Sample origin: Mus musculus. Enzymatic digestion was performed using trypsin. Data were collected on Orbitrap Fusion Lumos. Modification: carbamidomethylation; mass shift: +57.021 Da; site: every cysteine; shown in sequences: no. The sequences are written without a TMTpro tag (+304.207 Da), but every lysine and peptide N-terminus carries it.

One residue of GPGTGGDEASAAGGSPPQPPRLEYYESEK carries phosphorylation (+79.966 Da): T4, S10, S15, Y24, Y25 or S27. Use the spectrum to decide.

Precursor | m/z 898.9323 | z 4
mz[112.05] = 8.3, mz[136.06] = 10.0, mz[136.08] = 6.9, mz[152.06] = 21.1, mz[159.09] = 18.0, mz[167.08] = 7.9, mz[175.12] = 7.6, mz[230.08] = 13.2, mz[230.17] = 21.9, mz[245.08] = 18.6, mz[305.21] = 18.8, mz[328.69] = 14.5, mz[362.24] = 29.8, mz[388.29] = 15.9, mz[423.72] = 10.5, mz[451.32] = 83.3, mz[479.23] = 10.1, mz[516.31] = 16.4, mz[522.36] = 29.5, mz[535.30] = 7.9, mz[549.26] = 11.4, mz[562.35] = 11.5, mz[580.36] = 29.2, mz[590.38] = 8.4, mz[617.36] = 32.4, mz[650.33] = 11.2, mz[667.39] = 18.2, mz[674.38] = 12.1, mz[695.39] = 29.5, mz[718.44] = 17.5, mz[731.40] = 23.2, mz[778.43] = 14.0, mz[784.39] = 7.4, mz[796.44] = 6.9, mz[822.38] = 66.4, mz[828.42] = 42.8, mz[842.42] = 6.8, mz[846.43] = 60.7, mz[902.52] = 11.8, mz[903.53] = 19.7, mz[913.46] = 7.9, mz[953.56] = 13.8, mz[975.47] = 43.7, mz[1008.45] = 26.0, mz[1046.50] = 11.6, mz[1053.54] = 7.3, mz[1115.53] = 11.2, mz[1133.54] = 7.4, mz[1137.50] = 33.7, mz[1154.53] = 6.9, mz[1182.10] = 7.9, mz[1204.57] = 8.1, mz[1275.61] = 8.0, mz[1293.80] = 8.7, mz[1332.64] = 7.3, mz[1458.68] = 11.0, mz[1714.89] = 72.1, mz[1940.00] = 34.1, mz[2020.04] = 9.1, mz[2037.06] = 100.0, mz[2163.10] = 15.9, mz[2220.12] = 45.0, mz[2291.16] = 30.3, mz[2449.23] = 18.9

b10 at 1133.54, b11 at 1204.57 and b12 at 1275.61 can be matched with the modification on S15, but not with it on S10. Judged by y11 at 1714.89, y13 at 1940.00 and y14 at 2037.06, the fit is to S15 and not to Y24. With the modification on S15 there is a fit to y11 at 1714.89, y13 at 1940.00 and y14 at 2037.06; with it on Y25 there is not. The modification lies on S15, hence GPGTGGDEASAAGGS[Phospho]PPQPPRLEYYESEK.

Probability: 99%
What each peak is:
ion	m/z
y1	451.32
y2	580.36
y3	667.39
y4	796.44
y11	1714.89
y13	1940.00
y14	2037.06
b1	362.24
b3	516.31
b4	617.36
b5	674.38
b6	731.40
b7	846.43
b8	975.47
b9	1046.50
b10	1133.54
b11	1204.57
b12	1275.61
b13	1332.64
y2-H2O	562.35
y4-H2O	778.43
y12-NH3^2	913.46
y14-NH3	2020.04
y15-H3PO4^2	1053.54
y16-H3PO4	2163.10
y17-H3PO4	2220.12
y18-H3PO4	2291.16
y20-H3PO4	2449.23
b7-H2O	828.42
b10-H2O	1115.53
b15-H3PO4	1458.68
internal GGD	230.08
internal DE	245.08
immonium Y	136.08
cleaved tag	305.21